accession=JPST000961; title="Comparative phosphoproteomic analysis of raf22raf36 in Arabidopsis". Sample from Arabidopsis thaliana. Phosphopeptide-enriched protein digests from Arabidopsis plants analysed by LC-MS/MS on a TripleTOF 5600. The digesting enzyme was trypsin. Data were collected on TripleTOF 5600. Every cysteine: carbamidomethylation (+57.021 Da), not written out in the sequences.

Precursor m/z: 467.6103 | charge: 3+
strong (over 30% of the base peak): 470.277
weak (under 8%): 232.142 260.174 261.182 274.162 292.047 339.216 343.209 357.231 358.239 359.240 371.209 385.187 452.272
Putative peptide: no confident match